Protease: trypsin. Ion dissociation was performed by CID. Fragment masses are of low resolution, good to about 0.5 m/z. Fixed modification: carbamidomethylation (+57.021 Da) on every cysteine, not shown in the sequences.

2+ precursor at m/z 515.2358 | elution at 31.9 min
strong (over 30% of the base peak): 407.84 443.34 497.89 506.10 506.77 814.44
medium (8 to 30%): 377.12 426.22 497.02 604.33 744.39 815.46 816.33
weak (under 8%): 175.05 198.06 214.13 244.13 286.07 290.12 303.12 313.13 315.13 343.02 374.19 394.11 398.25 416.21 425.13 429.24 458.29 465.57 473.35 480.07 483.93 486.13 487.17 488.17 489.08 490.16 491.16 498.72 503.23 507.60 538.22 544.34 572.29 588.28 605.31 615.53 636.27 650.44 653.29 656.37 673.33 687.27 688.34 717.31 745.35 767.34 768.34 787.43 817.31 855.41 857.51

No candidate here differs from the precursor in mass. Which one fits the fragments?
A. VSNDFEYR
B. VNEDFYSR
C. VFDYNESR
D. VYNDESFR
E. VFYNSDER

B - VNEDFYSR.

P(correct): 0.99
Explained peaks: 175.05 = y1; 214.13 = b2; 244.13 = y2-H2O; 315.13 = a3; 343.02 = b3; 425.13 = y3; 458.29 = b4; 506.10 = parent-H2O 2+; 572.29 = y4; 588.28 = b5-NH3; 687.27 = y5; 816.33 = y6; 817.31 = y6 M+1; 855.41 = b7